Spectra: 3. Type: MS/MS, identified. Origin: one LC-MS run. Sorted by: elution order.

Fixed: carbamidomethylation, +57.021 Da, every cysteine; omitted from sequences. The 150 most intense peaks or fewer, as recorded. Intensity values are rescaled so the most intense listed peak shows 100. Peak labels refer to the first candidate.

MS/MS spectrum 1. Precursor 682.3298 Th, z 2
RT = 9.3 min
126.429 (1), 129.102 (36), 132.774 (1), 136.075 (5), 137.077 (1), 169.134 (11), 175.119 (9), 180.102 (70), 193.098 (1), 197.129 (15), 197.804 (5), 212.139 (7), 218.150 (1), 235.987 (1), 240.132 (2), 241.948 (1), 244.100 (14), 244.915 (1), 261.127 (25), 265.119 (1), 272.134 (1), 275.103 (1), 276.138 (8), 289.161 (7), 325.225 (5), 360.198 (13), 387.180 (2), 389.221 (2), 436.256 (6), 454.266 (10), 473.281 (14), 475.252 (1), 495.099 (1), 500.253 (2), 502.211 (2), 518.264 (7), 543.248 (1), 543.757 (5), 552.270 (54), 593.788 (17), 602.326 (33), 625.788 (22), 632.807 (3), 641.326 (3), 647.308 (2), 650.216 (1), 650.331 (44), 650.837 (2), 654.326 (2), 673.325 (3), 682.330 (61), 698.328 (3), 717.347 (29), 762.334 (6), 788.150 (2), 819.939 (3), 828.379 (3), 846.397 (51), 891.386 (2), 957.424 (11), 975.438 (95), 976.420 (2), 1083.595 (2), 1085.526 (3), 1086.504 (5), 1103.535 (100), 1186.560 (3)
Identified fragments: y1+ +R at 175.119 | y2+ +N at 289.161 | y3+ +A at 360.198 | y4+ +L at 473.281 | y5+ +E at 602.326 | y6+ +D at 717.347 | y7+ +E at 846.397 | y8+ +E at 975.438 | y9+ +K at 1103.535 | y9++ at 552.270 | y10++ +M[Oxidation] at 625.788 | b2+ +LM[Oxidation] at 261.127 | b3+ +K at 389.221 | b4+ +E at 518.264 | b5+ +E at 647.308 | b6+ +D at 762.334 | y2-NH3+ at 272.134 | y7-H2O+ at 828.379 | y8-H2O+ at 957.424 | y9-H2O+ at 1085.526 | y9-NH3+ at 1086.504 | y9-NH3++ at 543.757 | y10-CH4SO++ at 593.788 | b2-CH4SO+ at 197.129 | b3-CH4SO+ at 325.225 | b4-CH4SO+ at 454.266 | b4-H2O+ at 500.253 | precursor-CH4SO++ at 650.331 | precursor-H2O++ at 673.325 | precursor++ at 682.330 | int M[Oxidation]K at 276.138 | int KEED at 502.211 | precursor-CH4SO++ isotope at 650.837
Proposed peptides: {"LM[Oxidation]KEEDELANR": "near certain, 99%"}
Share of listed intensity explained: 77%; Cleavages seen: 10 of 10; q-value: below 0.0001; Protein: Coatomer subunit gamma (SMACR_05435, A0A8S8ZPL8); Position in protein: 553-563

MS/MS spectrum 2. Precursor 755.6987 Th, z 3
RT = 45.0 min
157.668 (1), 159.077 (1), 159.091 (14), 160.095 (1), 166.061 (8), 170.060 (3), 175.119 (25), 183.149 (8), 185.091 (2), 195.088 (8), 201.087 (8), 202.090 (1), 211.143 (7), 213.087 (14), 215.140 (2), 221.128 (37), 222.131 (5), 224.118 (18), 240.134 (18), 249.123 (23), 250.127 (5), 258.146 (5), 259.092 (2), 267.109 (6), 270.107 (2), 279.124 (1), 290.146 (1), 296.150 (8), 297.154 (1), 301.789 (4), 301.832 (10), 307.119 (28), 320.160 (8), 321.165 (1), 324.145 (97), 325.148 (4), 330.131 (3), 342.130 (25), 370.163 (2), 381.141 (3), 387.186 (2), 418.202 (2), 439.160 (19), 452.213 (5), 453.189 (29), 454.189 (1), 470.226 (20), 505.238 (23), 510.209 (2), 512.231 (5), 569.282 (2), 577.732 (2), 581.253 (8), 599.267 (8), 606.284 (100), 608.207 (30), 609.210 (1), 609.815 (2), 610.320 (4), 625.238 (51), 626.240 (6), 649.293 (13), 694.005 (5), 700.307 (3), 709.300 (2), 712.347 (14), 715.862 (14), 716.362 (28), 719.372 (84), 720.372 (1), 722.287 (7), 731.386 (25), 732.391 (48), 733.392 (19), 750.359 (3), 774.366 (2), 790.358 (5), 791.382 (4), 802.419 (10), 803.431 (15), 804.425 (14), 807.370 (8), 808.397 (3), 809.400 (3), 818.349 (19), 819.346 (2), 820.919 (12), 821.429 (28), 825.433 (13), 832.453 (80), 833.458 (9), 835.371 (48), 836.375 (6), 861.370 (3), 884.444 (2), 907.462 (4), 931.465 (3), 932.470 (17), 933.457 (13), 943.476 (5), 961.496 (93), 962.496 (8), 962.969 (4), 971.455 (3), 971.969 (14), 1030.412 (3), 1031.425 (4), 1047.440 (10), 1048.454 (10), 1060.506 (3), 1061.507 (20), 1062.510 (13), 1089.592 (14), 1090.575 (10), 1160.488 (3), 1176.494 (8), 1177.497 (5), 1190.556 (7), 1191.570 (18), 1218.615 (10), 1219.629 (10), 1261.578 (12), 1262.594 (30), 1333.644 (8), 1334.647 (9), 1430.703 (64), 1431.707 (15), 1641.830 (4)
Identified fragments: y1+ +R at 175.119 | y2+ +D at 290.146 | y3+ +Q at 418.202 | y4+ +S at 505.238 | y5+ +T at 606.284 | y6+ +I at 719.372 | y7+ +L at 832.453 | y8+ +E at 961.496 | y9+ +K at 1089.592 | y10+ +E at 1218.615 | y10++ at 609.815 | y11+ +D at 1333.644 | y12+ +P at 1430.703 | y12++ at 715.862 | y14++ +PL at 820.919 | y17++ +EGD at 971.455 | b2+ +WH at 324.145 | b3+ +E at 453.189 | b4+ +G at 510.209 | b5+ +D at 625.238 | b6+ +P at 722.287 | b7+ +L at 835.371 | b9+ +PD at 1047.440 | b10+ +E at 1176.494 | y8-H2O+ at 943.476 | y17-NH3++ at 962.969 | a2+ at 296.150 | int PL-CO at 183.149 | int DP-CO at 185.091 | int PL at 211.143 | int DP at 213.087 | int IT at 215.140 | int EK-H2O at 240.134 | int EK at 258.146 | int HE at 267.109 | int GDP at 270.107 | int PDE at 342.130 | int EKE at 387.186 | int PDEK at 470.226 | int PDEKE at 599.267 | int PDEKEL at 712.347 | imm(W) at 159.091 | imm(W) isotope at 160.095 | a2+ isotope at 297.154 | b2+ isotope at 325.148 | b3+ isotope at 454.189 | b5+ isotope at 626.240 | y6+ isotope at 720.372 | y7+ isotope at 833.458 | b7+ isotope at 836.375 | y8+ isotope at 962.496 | b10+ isotope at 1177.497 | y10+ isotope at 1219.629 | y11+ isotope at 1334.647 | y12+ isotope at 1431.707
Proposed peptides: {"WHEGDPLPDEKELITSQDR": "near certain, 99%"}
Share of listed intensity explained: 59%; Cleavages seen: 17 of 18; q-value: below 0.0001; Protein: Glycogen [starch] synthase (SMACR_06646, A0A8S8ZZL8); Position in protein: 397-415
Probable co-eluting peptide: TFAEEEAPSGMLAR/2 at m/z 754.85, with b2+ at 249.123 | b3+ at 320.160 | y7+ at 731.386 | y8+ at 802.419 | y9+ at 931.465 | y10+ at 1060.506

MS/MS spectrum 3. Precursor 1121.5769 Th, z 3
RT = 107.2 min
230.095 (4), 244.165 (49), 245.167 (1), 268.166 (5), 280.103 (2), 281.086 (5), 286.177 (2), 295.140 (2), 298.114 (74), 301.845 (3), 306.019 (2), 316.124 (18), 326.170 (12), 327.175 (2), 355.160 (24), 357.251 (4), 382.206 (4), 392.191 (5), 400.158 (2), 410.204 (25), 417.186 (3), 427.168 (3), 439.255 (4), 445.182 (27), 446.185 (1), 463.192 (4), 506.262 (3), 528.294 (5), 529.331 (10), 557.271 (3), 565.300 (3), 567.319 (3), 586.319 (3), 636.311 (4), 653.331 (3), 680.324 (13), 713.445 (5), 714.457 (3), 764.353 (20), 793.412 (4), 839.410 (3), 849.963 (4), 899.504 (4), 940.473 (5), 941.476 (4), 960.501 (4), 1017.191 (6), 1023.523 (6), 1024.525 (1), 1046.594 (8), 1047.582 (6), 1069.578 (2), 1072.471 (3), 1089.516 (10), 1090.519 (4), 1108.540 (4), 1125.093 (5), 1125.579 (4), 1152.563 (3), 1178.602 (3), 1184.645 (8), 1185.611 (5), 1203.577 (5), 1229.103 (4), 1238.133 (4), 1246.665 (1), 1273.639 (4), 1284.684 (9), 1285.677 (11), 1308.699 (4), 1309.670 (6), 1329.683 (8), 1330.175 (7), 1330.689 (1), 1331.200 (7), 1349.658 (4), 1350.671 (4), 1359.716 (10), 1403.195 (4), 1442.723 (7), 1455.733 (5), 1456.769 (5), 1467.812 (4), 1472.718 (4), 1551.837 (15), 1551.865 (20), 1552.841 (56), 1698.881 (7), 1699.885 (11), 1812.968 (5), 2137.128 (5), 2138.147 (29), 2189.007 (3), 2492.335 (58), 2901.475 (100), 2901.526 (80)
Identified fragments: y2+ +PK at 244.165 | y3+ +L at 357.251 | y5+ +TA at 529.331 | y7+ +AI at 713.445 | y9+ +AD at 899.504 | y10+ +F at 1046.594 | y12+ +TH at 1284.684 | y15+ +PAV at 1551.865 | y16++ +F at 849.963 | y20+ at 2137.128 | b3+ +NNS at 316.124 | b4+ +F at 463.192 | b3-H2O+ at 298.114 | b4-H2O+ at 445.182 | int PAV at 268.166 | int AIT at 286.177 | int PID at 326.170 | int PEQ at 355.160 | int PSGPA at 410.204 | int PIDI at 439.255 | int PEQPI at 565.300 | int PIDIF at 586.319 | int PEQPID at 680.324 | y2+ isotope at 245.167 | int PID isotope at 327.175 | b4-H2O+ isotope at 446.185 | y12+ isotope at 1285.677
Proposed peptides: {"NNSFPSGPAPEQPIDIFPAVTHFADAITALPK": "very likely, 90%"}
Share of listed intensity explained: 35%; Cleavages seen: 12 of 31; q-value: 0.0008; Protein: Chromatin modification-related protein (SMACR_08439, A0A8S8ZW20); Position in protein: 41-72

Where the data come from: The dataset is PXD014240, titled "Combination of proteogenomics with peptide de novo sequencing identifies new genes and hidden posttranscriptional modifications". The biological source of the sample is Sordaria macrospora. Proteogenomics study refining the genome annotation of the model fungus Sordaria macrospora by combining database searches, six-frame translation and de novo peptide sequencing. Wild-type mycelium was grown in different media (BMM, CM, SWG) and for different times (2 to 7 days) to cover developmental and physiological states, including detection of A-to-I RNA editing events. Conditions of this sample: strain: R19027 (wild type); genotype: wild type; genome: PRJNA391581; material: mycelium; time: 7 days; medium: BMM liquid medium; method: trypsin digestion, pH 8. The enzyme used for digestion was trypsin.